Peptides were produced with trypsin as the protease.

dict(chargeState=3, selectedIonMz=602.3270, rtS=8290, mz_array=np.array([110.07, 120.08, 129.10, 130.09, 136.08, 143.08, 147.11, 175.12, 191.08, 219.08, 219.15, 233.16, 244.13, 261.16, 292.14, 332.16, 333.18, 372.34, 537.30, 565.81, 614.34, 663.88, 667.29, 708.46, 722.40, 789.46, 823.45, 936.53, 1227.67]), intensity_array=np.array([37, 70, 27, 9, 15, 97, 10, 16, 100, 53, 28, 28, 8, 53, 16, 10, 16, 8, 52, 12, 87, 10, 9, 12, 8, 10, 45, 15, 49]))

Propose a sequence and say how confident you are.
SMLFVPGHITLYLGEK [99%]

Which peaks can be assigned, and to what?
191.08 a2, 614.34 y11²⁺, 120.08 imm F, 219.08 b2, 261.16 internal-LF, 537.30 y9²⁺, 1227.67 y11, 823.45 y7, 110.07 imm H, 233.16 internal-LF-CO, 129.10 y1-H2O, 292.14 internal-PGH, 333.18 y3, 136.08 imm Y, 936.53 y8, 565.81 y10²⁺, 147.11 y1, 663.88 y12²⁺, 332.16 b3, 130.09 y1-NH3, 722.40 y6

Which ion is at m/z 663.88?
The m/z 663.88 peak is y12²⁺, meaning the last 12 residues (VPGHITLYLGEK), charge 2+.

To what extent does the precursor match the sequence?
Theory gives m/z 602.3271; the error is then -0.1 ppm.

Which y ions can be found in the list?
y1, y3, y6, y7, y8, y9, y10, y11 and y12.